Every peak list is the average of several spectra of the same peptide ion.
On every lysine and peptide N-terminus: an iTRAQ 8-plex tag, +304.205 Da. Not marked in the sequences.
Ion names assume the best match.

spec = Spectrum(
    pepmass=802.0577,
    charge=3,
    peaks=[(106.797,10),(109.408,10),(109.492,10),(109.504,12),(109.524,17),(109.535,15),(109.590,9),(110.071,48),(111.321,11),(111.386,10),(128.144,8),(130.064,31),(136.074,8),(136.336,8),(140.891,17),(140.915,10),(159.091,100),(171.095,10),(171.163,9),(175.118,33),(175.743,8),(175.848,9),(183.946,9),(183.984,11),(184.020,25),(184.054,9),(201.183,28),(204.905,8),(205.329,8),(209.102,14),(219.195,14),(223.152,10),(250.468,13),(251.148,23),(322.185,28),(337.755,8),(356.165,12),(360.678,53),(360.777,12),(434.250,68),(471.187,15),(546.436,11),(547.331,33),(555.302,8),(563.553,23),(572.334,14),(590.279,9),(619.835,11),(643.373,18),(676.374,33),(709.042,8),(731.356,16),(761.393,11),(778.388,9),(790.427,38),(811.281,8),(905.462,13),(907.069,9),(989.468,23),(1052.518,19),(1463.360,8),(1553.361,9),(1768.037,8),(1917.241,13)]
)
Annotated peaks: {"175.118": "y1", "322.185": "y2", "572.334": "y4", "643.373": "y5", "790.427": "y6", "905.462": "y7", "1052.518": "y8", "434.250": "b1", "547.331": "b2", "676.374": "b3", "555.302": "y4-NH3", "989.468": "b6-CH4SO", "209.102": "internal AH", "223.152": "internal HL-CO", "251.148": "internal HL", "356.165": "internal FAH", "471.187": "internal DFAH", "110.071": "H immonium", "159.091": "W immonium"}
Peptide: ELEM[+15.9949]DDWLFDFAHLFR (confidence 80%); or ELEMDDW[+15.9949]LFDFAHLFR (confidence 20%)
Too few site-determining ions to place the modification firmly.

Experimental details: Derived from Arabidopsis thaliana. Ions fragmented via HCD.